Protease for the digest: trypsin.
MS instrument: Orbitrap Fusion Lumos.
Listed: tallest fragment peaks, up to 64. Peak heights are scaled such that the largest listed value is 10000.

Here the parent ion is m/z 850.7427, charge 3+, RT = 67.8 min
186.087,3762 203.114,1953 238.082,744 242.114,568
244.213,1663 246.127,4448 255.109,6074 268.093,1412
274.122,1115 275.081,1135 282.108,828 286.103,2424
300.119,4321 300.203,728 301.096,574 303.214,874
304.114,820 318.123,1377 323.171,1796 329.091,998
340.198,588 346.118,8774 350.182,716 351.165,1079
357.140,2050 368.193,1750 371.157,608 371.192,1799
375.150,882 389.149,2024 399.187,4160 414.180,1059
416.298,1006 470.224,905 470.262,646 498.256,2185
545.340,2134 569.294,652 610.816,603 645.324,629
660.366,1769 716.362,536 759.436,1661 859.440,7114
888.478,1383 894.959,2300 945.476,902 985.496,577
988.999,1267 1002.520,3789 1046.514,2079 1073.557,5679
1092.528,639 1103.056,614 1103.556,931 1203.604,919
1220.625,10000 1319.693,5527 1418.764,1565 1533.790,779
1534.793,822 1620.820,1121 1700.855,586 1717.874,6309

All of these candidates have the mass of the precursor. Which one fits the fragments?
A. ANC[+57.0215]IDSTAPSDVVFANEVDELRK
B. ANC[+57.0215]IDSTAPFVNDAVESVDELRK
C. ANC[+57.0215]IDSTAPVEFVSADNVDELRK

A

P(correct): 99%
Peak identities:
ion	m/z
y2	303.214
y3	416.298
y4	545.340
y5	660.366
y6	759.436
y7	888.478
y8	1002.520
y9	1073.557
y10	1220.625
y10(2+)	610.816
y11	1319.693
y12	1418.764
y13	1533.790
y14	1620.820
y15	1717.874
y15(2+)	859.440
y16(2+)	894.959
y17(2+)	945.476
y18(2+)	988.999
y19(2+)	1046.514
y20(2+)	1103.056
b2	186.087
b3	346.118
y8-NH3	985.496
y10-NH3	1203.604
y15-NH3	1700.855
b3-NH3	329.091
a3	318.123
internal-C[+57.0215]I-CO	246.127
internal-C[+57.0215]I	274.122
internal-NC[+57.0215]	275.081
internal-PSD-H2O	282.108
internal-DST-H2O	286.103
internal-PSD	300.119
internal-DST	304.114
internal-APSD	371.157
internal-DSTA	375.150
internal-C[+57.0215]ID	389.149
internal-PSDV	399.187
internal-PSDVV	498.256
internal-PSDVVF	645.324
y20(2+)+i	1103.556
y13+i	1534.793